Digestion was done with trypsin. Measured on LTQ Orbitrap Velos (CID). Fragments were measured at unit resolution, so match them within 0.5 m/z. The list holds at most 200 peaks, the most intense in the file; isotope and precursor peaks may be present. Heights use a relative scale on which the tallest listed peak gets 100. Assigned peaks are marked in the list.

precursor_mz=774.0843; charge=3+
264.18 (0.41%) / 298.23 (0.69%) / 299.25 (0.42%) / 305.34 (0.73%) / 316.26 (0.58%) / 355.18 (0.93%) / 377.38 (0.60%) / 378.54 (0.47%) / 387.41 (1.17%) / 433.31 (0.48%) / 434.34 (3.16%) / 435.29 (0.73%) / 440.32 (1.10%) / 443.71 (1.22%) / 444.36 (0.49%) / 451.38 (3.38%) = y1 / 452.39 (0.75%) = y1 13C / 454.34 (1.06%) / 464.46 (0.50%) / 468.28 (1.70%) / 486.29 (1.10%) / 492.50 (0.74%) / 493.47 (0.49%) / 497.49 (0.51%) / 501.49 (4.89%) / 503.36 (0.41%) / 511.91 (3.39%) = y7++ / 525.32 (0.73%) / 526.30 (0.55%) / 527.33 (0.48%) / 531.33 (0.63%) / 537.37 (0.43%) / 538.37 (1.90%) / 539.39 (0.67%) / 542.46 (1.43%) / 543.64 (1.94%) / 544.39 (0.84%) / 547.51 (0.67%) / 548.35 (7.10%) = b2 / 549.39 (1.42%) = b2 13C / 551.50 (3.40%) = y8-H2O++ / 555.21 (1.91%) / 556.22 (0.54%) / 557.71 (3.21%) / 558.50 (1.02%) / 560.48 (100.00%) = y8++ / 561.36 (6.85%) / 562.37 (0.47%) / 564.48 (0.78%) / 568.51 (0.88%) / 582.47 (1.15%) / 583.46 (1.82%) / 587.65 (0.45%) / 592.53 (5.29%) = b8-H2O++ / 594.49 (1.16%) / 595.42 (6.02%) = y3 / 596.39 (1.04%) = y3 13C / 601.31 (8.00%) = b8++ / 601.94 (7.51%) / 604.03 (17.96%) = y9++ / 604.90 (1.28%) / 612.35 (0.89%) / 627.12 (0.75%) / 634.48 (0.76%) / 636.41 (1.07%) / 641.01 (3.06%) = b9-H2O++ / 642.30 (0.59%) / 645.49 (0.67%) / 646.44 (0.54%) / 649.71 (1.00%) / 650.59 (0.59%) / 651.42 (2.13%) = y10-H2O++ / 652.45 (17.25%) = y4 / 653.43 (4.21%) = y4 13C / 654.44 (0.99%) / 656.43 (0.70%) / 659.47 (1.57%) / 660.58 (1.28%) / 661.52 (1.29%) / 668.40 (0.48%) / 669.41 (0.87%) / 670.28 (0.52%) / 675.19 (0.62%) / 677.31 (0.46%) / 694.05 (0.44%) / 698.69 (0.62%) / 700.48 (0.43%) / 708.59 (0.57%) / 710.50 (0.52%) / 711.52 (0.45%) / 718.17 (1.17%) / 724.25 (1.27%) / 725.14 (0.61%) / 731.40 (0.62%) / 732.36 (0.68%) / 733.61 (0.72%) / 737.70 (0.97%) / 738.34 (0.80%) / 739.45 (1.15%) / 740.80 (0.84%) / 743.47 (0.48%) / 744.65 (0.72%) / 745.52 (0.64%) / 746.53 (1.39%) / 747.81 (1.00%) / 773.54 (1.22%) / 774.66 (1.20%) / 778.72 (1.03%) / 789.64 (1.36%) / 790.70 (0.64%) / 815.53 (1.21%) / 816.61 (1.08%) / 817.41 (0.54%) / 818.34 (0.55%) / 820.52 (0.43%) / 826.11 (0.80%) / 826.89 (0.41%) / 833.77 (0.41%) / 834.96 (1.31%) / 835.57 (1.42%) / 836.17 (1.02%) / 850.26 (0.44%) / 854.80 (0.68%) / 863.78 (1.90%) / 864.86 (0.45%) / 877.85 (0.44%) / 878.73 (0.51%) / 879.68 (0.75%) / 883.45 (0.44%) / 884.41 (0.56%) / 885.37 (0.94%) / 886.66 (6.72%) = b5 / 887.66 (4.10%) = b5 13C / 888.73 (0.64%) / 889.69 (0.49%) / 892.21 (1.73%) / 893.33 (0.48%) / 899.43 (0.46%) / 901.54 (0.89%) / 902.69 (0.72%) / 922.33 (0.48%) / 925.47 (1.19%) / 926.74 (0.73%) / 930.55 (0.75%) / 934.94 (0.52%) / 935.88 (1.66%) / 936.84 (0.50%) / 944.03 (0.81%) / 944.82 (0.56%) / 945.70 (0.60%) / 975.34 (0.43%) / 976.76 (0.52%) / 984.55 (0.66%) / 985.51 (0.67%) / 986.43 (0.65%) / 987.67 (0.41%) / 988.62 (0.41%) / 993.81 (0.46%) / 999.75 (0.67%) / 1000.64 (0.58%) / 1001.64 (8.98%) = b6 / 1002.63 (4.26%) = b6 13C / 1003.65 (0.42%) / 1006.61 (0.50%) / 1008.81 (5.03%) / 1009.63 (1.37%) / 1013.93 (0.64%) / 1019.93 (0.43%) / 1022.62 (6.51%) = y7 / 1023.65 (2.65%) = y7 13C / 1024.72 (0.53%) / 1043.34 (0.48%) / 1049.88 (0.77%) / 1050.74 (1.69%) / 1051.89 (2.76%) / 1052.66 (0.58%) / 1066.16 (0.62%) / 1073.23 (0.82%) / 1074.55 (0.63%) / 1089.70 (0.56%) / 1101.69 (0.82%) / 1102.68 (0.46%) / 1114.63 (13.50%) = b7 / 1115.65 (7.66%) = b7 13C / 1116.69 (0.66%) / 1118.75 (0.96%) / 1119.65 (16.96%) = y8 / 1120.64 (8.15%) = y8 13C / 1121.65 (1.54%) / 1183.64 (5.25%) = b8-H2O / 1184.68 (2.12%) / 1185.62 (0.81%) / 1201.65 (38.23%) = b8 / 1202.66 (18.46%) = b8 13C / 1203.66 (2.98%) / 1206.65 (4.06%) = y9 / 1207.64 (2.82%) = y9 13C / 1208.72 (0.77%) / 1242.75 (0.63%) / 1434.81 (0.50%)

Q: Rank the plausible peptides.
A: (+304.21)-ENPQLDISPPC(+57.02)LGGSK(+304.21)
Confidence: very high
Other possibilities: none in contention

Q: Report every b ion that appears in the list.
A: b2, b5, b6, b7 and b8.